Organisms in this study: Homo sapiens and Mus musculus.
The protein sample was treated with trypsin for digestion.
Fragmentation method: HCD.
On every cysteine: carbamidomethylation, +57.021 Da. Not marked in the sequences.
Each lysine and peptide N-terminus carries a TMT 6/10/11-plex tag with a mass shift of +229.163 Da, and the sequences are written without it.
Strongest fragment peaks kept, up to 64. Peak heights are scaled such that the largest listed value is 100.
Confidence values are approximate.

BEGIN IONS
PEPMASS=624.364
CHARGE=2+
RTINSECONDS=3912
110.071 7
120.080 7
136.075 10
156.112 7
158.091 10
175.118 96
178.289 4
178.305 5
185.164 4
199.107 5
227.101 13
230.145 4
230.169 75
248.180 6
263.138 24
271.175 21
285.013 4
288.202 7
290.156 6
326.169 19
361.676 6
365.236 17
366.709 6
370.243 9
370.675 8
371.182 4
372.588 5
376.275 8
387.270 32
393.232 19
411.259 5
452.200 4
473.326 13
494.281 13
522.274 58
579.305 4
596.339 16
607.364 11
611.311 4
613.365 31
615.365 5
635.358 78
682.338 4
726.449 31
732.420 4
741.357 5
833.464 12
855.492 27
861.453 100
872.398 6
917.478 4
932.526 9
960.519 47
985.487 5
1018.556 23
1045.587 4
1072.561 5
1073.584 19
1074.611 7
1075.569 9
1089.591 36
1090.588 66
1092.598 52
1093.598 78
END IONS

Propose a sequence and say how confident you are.
YELPEVIR - 0.99

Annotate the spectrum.
| m/z | ion |
|---|---|
| 136.075 | immonium Y |
| 158.091 | y1-NH3 |
| 175.118 | y1 |
| 199.107 | PE-CO internal |
| 227.101 | PE internal |
| 230.169 | whole tag |
| 271.175 | y2-NH3 |
| 288.202 | y2 |
| 326.169 | PEV internal |
| 365.236 | a1 |
| 370.243 | y3-NH3 |
| 387.270 | y3 |
| 393.232 | b1 |
| 494.281 | a2 |
| 522.274 | b2 |
| 596.339 | y5-NH3 |
| 607.364 | a3 |
| 613.365 | y5 |
| 635.358 | b3 |
| 726.449 | y6 |
| 855.492 | y7 |
| 861.453 | b5 |
| 932.526 | a6 |
| 960.519 | b6 |

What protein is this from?
Sodium-coupled neutral amino acid transporter 4 (SLC38A4, Q969I6, Homo sapiens), residues 175 to 182 (shared; other genes: 1).

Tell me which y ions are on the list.
y1, y2, y3, y5, y6 and y7.